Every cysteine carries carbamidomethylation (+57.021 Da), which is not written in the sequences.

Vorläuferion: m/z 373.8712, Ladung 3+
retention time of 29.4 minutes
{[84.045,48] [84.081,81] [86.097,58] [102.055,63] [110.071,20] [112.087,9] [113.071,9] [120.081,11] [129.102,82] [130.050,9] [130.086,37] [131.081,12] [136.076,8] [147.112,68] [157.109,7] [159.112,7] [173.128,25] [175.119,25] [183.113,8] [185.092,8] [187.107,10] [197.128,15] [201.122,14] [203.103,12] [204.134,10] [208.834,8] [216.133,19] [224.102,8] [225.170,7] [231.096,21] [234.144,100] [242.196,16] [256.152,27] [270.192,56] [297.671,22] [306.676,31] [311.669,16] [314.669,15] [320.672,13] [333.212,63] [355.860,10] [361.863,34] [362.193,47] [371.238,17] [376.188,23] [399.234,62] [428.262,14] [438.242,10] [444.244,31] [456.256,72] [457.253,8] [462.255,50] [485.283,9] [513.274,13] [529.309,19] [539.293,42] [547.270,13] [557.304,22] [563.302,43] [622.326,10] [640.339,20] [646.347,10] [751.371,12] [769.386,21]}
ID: RLEGTTEVSK
Reliability: very high, 99%
Molecular formula: C46H82N14O18; Calculated monoisotopic mass: 1118.5932 Da; Mass error: -1.2 ppm; Share of listed intensity explained: 71%; Backbone bonds with an ion: 8 of 9; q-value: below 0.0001; Protein: Large ribosomal subunit protein bL35 (rpmI, A0A9R0UBB5); Location: 43-52; Organism: Amycolatopsis mediterranei; Observed mass: 1118.592 Da
Peak identities: imm E-18 at 84.05, imm K-17 at 84.08, imm L/I at 86.10, imm E at 102.06, imm R-17 at 112.09, y1-18 at 129.10, y1-17 at 130.09, y1 at 147.11, VS-28 internal at 159.11, TT-18 internal at 185.09, VS internal at 187.11, TT internal at 203.10, y2-18 at 216.13, TE internal at 231.10, y2 at 234.14, a2 at 242.20, b2 at 270.19, b6-18(2+) at 320.67, y3 at 333.21, a3 at 371.24, b3 at 399.23, a4 at 428.26, b4-18 at 438.24, y4-18 at 444.24, b4 at 456.26, y4 at 462.26, a5 at 529.31, b5-18 at 539.29, b5 at 557.30, y5 at 563.30, b6-18 at 640.34, b7-18 at 769.39

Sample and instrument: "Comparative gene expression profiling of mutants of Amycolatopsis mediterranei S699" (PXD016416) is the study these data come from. This one is from Amycolatopsis mediterranei S699. Conditions of this sample: material: cells. Digestion of the proteins employed trypsin. Which instrument? Q Exactive.